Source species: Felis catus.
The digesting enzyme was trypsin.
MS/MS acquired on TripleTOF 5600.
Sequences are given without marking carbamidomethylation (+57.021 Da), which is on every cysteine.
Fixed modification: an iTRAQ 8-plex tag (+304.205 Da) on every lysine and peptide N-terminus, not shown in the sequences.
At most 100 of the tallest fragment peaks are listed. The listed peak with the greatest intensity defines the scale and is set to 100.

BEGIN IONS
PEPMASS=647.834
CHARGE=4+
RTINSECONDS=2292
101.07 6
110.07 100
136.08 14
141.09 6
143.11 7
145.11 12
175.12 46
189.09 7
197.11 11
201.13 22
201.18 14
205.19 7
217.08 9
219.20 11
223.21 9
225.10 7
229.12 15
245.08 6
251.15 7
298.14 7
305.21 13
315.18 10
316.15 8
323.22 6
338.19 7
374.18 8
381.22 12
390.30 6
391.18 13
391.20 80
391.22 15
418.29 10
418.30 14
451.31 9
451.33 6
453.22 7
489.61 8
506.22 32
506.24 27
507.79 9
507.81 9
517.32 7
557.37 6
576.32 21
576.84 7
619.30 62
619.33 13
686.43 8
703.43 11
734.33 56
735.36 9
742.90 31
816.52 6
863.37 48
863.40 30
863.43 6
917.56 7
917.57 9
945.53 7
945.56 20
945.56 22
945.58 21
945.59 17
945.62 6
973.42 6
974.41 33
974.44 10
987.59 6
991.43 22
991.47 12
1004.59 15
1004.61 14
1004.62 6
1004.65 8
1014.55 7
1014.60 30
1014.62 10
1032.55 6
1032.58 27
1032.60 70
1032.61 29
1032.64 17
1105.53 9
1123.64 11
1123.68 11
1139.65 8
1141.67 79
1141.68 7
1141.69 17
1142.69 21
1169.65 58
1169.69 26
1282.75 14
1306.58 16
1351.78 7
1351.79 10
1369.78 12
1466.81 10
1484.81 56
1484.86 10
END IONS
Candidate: IRELESHISDLQEDLDSER - confident, 99%
Mods: only the fixed ones
Molecular formula: C101[13C]7H178N31[15N]O41
Monoisotopic mass: 2587.3032 Da
Matched intensity: 58%
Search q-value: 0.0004
Source protein: Myosin heavy chain 11 (MYH11, A0ABI7XLU1)
Protein positions: 1120-1138
Neutral mass: 2587.307 Da
Stretches of unproven order: R2-E3, S17-E18
Matched peaks: 110.07 = imm. H | 391.20 = y3 | 1141.67 = a7 | 1032.60 = b6 | 619.30 = y5 | 1169.65 = b7 | 734.33 = y6 | 1484.81 = b10 | 863.37 = y7 | 175.12 = y1 | 974.41 = y8-17 | 506.22 = y4 | 742.90 = b10^2 | 1014.60 = b6-18 | 991.43 = y8 | 201.13 = internal-IS | 945.56 = b5 | 576.32 = b7-18^2 | 1306.58 = y11 | 1282.75 = b8 | 418.30 = b1 | 305.21 = intact tag | 1369.78 = b9 | 703.43 = b3 | 1466.81 = b10-18 | 917.57 = a5 | 507.79 = b6-18^2 | 225.10 = internal-SH | 1351.78 = b9-18 | 390.30 = a1 | 973.42 = y8-18 | 245.08 = internal-ED | 557.37 = b2-17 | 816.52 = b4